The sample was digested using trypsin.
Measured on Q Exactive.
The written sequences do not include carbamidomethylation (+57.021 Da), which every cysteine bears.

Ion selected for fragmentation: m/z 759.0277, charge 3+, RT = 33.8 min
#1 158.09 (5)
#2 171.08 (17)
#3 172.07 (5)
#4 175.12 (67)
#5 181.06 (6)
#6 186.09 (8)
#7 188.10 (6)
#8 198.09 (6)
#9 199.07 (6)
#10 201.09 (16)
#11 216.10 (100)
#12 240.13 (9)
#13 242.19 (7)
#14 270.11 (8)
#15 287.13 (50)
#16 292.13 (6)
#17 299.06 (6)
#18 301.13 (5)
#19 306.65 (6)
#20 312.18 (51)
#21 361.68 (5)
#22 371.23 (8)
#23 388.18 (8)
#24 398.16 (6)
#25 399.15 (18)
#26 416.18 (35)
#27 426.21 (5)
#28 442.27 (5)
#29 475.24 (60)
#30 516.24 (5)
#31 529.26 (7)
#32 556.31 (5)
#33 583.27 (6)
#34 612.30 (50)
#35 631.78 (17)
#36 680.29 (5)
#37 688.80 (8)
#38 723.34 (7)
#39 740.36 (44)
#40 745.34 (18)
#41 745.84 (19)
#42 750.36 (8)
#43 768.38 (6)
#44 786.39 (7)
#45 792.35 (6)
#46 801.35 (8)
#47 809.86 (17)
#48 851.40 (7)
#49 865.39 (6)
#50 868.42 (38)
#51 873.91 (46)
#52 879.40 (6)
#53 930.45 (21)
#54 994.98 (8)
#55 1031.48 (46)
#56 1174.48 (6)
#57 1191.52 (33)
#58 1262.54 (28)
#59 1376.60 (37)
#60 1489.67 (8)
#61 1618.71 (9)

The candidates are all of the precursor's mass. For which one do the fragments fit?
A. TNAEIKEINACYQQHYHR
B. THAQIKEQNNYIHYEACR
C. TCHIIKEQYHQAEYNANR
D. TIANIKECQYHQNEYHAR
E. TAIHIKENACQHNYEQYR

A, which is TNAEIKEINACYQQHYHR.

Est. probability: 99%
Interpreted peaks: 158.09: y1-17; 175.12: y1; 186.09: int NA; 188.10: a2; 198.09: b2-18; 199.07: b2-17; 201.09: int AE; 216.10: b2; 242.19: int IK; 270.11: b3-17; 287.13: b3; 292.13: int YQ; 301.13: int HY; 306.65: y4^2; 312.18: y2; 371.23: int EIK; 388.18: a4; 398.16: b4-18; 399.15: b4-17; 416.18: b4; 442.27: int AEIK; 475.24: y3; 516.24: y7^2; 529.26: b5; 612.30: y4; 631.78: y9^2; 680.29: y10-17^2; 688.80: y10^2; 723.34: y5-17; 740.36: y5; 745.34: y11^2; 745.84: y11^2+i; 768.38: b7-18; 786.39: b7; 801.35: y12-17^2; 809.86: y12^2; 851.40: y6-17; 865.39: y13-17^2; 868.42: y6; 873.91: y13^2; 930.45: y14^2; 994.98: y15^2; 1031.48: y7; 1174.48: y8-17; 1191.52: y8; 1262.54: y9; 1376.60: y10; 1489.67: y11; 1618.71: y12